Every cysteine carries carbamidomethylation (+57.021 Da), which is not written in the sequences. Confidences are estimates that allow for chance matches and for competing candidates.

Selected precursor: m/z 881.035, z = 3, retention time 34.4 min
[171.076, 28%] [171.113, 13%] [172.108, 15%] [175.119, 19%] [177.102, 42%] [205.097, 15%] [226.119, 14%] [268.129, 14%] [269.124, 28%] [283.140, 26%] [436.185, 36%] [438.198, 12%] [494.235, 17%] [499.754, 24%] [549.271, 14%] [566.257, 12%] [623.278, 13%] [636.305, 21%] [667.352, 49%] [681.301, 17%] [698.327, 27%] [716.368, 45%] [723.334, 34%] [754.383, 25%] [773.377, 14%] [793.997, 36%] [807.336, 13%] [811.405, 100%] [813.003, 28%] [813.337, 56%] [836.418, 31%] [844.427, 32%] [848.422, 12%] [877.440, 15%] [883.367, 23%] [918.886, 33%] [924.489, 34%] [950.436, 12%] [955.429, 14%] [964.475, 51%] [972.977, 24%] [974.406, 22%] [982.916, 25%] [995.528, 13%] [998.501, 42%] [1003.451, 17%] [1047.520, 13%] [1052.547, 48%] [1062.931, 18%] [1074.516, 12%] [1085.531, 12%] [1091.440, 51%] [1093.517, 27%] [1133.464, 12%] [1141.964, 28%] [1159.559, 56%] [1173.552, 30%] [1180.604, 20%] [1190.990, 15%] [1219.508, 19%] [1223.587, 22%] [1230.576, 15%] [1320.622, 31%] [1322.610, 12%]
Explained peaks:
  177.102 a2
  205.097 b2
  436.185 y3
  549.271 y4
  636.305 y5
  723.334 y6
  793.997 y21+++
  813.003 y22+++
  813.337 y22+++ iso1
  836.418 y7
  883.367 y15++
  918.886 y16++
  964.475 y9
  974.406 y17-NH3++
  982.916 y17++
  1062.931 y18++
  1091.440 y19++
  1093.517 y10
  1141.964 y20++
  1230.576 y11
Suggested sequence: GFGPTGCQACQCSHEGALSSLCEK [confident]
Formula: C105H165N33O39S4; Calculated monoisotopic mass: 2640.0825 Da; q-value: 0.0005; From protein: Laminin subunit beta-2 (LAMB2, P55268); Position in protein: 822-845

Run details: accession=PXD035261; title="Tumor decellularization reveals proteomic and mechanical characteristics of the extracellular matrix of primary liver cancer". Sample species: Homo sapiens. Digest: trypsin. Fragmentation: HCD; instrument: Orbitrap Fusion Lumos.